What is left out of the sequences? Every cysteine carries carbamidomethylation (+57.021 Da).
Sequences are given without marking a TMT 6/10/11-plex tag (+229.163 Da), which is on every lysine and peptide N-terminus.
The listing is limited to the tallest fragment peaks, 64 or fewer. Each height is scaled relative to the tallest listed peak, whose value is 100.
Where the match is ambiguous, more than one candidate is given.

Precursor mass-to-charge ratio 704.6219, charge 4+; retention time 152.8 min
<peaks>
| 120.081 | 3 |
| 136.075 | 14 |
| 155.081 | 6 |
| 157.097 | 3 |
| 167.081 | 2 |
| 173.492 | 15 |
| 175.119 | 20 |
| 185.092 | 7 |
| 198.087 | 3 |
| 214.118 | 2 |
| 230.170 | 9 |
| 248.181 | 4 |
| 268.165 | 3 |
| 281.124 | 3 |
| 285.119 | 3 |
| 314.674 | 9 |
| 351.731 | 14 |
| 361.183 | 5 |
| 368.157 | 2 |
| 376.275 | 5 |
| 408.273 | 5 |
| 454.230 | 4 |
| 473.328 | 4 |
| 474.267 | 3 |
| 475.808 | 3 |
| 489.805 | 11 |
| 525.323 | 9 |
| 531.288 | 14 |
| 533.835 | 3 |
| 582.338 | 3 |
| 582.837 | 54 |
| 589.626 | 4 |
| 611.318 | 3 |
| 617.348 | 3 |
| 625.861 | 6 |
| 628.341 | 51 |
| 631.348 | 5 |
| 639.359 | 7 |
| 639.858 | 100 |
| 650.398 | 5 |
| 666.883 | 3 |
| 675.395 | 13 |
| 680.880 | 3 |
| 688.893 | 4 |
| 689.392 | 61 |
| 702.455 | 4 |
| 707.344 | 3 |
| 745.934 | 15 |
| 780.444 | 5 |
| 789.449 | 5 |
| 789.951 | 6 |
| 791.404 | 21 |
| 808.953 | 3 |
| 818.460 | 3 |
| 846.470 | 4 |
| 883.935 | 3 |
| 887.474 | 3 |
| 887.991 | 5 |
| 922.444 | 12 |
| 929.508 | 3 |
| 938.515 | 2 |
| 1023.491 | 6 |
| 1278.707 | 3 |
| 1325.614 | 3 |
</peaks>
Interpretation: KDLYAN[Deamidated]NVLSGGTTMYPGIADR (85%) / KDLYANN[Deamidated]VLSGGTTMYPGIADR (15%)
These differ only in where the modification sits.
Modifications: deamidation on N6; Chemical formula: C118[13C]8H201N29[15N]2O39S; Theoretical neutral mass: 2814.4628 Da; Bonds covered: 18 of 21; Residues whose order the peaks leave open: K1-D2, A20-D21
Ion assignments for the first candidate: [(136.075, "Y immonium"), (155.081, "internal-PG"), (175.119, "y1"), (214.118, "internal-NV"), (230.170, "intact tag"), (268.165, "internal-PGI"), (314.674, "y6^2+"), (351.731, "b2^2+"), (361.183, "y3"), (408.273, "b3^2+"), (454.230, "internal-PGIAD"), (474.267, "y4"), (489.805, "b4^2+"), (525.323, "b5^2+"), (531.288, "y5"), (582.837, "b6^2+"), (611.318, "y6-NH3"), (628.341, "y6"), (631.348, "b7-NH3^2+"), (639.858, "b7^2+"), (680.880, "b8-NH3^2+"), (689.392, "b8^2+"), (702.455, "b2"), (745.934, "b9^2+"), (780.444, "b10-H2O^2+"), (789.449, "b10^2+"), (789.951, "b10^2+ 13C"), (791.404, "y7"), (808.953, "b11-H2O^2+"), (846.470, "b12^2+"), (887.991, "b13-H2O^2+"), (922.444, "y8"), (938.515, "b14-H2O^2+"), (1023.491, "y9"), (1278.707, "b7"), (1325.614, "y13")]

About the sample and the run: Sample organism: Sus scrofa domesticus. Sample conditions: strain: Large White; material: myocardial tissue. Enzyme used for proteolysis: trypsin. Mass spectrometer: Orbitrap Fusion. Fragmentation method: HCD.